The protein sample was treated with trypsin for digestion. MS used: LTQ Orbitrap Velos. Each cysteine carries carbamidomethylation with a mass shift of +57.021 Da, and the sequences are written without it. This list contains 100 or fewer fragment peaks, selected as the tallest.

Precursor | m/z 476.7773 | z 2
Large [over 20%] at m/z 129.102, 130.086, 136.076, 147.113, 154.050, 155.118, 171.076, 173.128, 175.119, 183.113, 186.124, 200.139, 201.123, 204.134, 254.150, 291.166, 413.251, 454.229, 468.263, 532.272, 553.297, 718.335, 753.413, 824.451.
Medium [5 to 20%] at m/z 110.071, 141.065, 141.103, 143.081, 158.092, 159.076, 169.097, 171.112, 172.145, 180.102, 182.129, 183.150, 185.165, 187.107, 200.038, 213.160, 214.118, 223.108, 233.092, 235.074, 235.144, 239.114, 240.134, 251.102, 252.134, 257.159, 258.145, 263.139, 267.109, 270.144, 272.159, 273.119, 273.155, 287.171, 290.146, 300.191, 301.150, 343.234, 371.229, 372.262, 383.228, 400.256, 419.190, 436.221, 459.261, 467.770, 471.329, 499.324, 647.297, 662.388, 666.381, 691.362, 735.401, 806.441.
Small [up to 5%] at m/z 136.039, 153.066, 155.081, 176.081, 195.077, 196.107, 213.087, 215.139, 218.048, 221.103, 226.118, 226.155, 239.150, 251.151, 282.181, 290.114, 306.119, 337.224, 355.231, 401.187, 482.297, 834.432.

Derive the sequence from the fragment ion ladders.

Precursor m/z = 476.7773, charge = 2+, neutral mass = 951.540 Da.

From a start of water plus a proton (19.018), the y ions read from the C-terminal end:
y1 147.113: +128.095 = K
y2 204.134: +57.021 = G
y3 291.166: +87.032 = S
y4 454.229: +163.063 = Y
y5 553.297: +99.068 = V
y6 666.381: +113.084 = L/I
y7 753.413: +87.032 = S
y8 824.451: +71.038 = A
Subtract the last y ion from the whole peptide (MH+): 128.10 = K

b series, reading in from the N-terminus, initial value a proton (1.007):
b2 200.139: +199.132 = a gap that could be A + K
b3 287.171: +87.032 = S
b4 400.256: +113.085 = L/I
b5 499.324: +99.068 = V
b6 662.388: +163.064 = Y
b8 806.441: +144.053 = a gap that could be G + S
Last b -> MH+ - H2O (whole peptide): 128.10 = K

The sequence assigned to this spectrum is KASLVYSGK, and its computed mass is 951.539 Da. The mass differences alone cannot distinguish L from I.

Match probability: 0.99
Annotation: y1-H2O 129.102; y1-NH3 130.086; imm. Y 136.076; internal AS-H2O 141.065; y1 147.113; internal AS 159.076; a2 172.145; internal SL-CO 173.128; b2-H2O 182.129; b2-NH3 183.113; internal LV-CO 185.165; y2-H2O 186.124; y2-NH3 187.107; b2 200.139; internal SL 201.123; y2 204.134; internal LV 213.160; internal YS-CO 223.108; internal YS-H2O 233.092; internal VY-CO 235.144; internal YS 251.102; internal ASL-H2O 254.150; internal VY 263.139; b3-NH3 270.144; internal ASL 272.159; y3-H2O 273.155; internal SLV-H2O 282.181; b3 287.171; y3 291.166; internal SLV 300.191; internal ASLV 371.229; a4 372.262; b4-NH3 383.228; b4 400.256; y4-H2O 436.221; y4 454.229; p-H2O^2 467.770; p-NH3^2 468.263; a5 471.329; b5-NH3 482.297; b5 499.324; y5 553.297; b6 662.388; y6 666.381; y7-H2O 735.401; y7 753.413; b8 806.441; y8 824.451